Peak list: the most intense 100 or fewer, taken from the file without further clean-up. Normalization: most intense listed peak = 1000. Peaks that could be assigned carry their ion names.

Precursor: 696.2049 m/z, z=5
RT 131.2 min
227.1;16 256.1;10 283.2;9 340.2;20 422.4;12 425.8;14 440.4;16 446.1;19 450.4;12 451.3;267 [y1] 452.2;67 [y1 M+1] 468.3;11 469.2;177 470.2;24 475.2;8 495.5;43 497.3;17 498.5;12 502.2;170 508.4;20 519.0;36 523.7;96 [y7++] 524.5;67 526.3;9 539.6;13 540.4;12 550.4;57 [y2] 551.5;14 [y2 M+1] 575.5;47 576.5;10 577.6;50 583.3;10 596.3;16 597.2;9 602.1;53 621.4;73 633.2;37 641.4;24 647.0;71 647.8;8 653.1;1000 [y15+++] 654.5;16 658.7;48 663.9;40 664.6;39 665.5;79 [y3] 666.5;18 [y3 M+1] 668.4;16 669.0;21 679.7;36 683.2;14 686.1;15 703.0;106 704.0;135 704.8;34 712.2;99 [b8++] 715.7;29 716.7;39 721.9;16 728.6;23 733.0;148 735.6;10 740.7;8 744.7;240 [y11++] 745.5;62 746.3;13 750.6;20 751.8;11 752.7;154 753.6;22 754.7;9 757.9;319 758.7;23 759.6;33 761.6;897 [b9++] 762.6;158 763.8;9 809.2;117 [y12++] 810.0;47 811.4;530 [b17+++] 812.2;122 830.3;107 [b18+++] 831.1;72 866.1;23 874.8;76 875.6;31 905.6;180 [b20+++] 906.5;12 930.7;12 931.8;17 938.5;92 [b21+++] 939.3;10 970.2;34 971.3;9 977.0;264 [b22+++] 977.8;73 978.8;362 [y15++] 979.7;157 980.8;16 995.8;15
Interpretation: [+304.2071]-LK[+304.2071]GEIDASVPELEGDLRGPQVDVK[+304.2071]
Assignment confidence: confident, 99%
Mods: a TMTpro tag on the N-terminus, a TMTpro tag on K2 and a TMTpro tag on K24
Formula: C135[13C]21H261N33[15N]6O48
Calculated mass: 3475.9708 Da
Precursor mass error: +5.0 ppm
Matched intensity: 56%
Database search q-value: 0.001
Protein's organism: Homo sapiens
Order not fixed by the main ion series: L1-S8, P10-L12, G14-R17, P19-Q20

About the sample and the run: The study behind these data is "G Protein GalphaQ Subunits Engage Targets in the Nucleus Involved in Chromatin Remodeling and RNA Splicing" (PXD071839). Taxonomy: Homo sapiens. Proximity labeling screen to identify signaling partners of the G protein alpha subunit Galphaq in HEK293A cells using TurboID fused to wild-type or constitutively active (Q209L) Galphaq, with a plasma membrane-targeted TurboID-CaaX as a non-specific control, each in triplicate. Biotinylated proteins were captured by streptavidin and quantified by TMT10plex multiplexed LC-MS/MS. Sample conditions: strain: HEK293A; material: cells; extract: streptavidin pulldown of biotinylated proteins; multiplexed conditions: Galphaq(Q209L)-TurboID, Galphaq(wild type)-TurboID, TurboID-CaaX control. Protease for the digest: trypsin. Measured on Orbitrap Fusion (CID). Fragment masses are of low resolution, good to about 0.5 m/z.